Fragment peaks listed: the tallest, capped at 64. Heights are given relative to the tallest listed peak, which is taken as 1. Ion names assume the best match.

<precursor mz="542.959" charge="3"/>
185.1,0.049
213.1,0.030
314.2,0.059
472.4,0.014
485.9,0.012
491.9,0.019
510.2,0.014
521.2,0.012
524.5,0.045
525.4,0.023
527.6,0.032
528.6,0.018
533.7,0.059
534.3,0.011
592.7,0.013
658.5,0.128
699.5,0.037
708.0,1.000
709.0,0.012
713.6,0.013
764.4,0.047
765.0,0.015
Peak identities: y10^2+ 658.5, y11^2+ +V 708.0, y12^2+ +I 764.4, b2 +VI 213.1
Leading candidate: VIVNQYHQVPTYR(+10) (0.90)
Modifications: a heavy SILAC label on R13 | Chemical formula: C68[13C]6H113N17[15N]4O20 | Monoisotopic mass: 1625.8553 Da | Bonds covered: 3 of 12 | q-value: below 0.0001 | Source protein: Type II NADH:quinone oxidoreductase (NWMN_0809, A0A0H3K7R5) | Neutral mass: 1625.855 Da

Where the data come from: The material is from Staphylococcus aureus subsp. aureus str. Newman. Peptides were generated by digestion with trypsin. The data were collected using CID fragmentation. The fragment scans are low resolution (about ±0.5 m/z).